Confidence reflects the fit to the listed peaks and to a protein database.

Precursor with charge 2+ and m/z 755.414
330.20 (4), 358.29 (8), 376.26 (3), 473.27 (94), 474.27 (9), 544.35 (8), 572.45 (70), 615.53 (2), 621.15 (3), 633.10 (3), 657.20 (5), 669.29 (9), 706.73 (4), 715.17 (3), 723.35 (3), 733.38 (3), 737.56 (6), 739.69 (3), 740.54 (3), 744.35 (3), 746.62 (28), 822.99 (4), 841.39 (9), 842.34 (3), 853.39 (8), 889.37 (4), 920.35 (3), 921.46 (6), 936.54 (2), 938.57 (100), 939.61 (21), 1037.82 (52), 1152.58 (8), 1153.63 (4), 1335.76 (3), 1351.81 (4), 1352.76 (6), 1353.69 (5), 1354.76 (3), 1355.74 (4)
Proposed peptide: [+229.1629]-QDVPPSPSQVAR (99%)
Explained intensity: 85%; Cleavages seen: 7 of 11; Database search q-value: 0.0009; Protein match: Partitioning defective 3 homolog (PARD3, Q8TEW0); Taxon: Homo sapiens; Precursor neutral mass: 1508.813 Da
Ion assignments:
| m/z | ion |
|---|---|
| 330.20 | a1 |
| 358.29 | b1 |
| 473.27 | y4 or b2 |
| 544.35 | a3 |
| 572.45 | b3 |
| 657.20 | y6 |
| 669.29 | b4 |
| 744.35 | y7 |
| 746.62 | prec-H2O^2+ |
| 841.39 | y8 |
| 842.34 | y8 M+1 |
| 853.39 | b6 |
| 920.35 | y9-H2O |
| 921.46 | y9-NH3 |
| 938.57 | y9 |
| 939.61 | y9 M+1 |
| 1037.82 | y10 |
| 1152.58 | y11 |
| 1153.63 | y11 M+1 |
| 1335.76 | b11 |

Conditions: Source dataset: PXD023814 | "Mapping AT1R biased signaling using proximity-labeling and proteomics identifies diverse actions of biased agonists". Organism: Homo sapiens. The sample: material: cells (streptavidin-enriched proximity-labeled proteins); genotype: doxycycline-inducible AT1R-APEX overexpression; extract: biotin-streptavidin enrichment; method: TMT multiplexed labeling, Orbitrap. Protein digestion was performed with trypsin. Fragmentation type: CID. Fragment tolerance: 0.5 m/z.